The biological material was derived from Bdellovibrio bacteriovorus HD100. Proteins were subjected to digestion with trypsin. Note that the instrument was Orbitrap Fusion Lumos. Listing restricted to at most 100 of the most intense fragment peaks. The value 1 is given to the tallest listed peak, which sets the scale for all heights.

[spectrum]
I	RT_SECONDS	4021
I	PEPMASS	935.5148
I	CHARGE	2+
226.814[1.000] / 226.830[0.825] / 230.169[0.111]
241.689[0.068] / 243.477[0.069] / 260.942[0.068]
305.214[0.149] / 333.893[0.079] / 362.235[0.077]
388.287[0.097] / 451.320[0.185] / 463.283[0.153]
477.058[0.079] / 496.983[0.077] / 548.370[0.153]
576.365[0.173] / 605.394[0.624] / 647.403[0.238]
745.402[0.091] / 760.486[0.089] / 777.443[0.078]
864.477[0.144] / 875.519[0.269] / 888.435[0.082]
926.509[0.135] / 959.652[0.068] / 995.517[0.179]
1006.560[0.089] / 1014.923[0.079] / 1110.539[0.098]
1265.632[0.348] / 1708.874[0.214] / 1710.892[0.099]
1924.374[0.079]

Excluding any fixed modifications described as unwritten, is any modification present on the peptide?
Affirmative: a TMTpro tag on the N-terminus and a TMTpro tag on K13.

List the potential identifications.
(+304.21)-GTLALDMSGDGPK(+304.21) 99%

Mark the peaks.
305.214 is intact tag | 362.235 is b1 | 451.320 is y1 | 463.283 is b2 | 548.370 is y2 | 576.365 is b3 | 605.394 is y3 | 647.403 is b4 | 760.486 is b5 | 777.443 is y5 | 864.477 is y6 | 875.519 is b6 | 926.509 is prec-H2O++ | 995.517 is y7 | 1006.560 is b7 | 1110.539 is y8 | 1265.632 is b10

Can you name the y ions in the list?
y1, y2, y3, y5, y6, y7 and y8.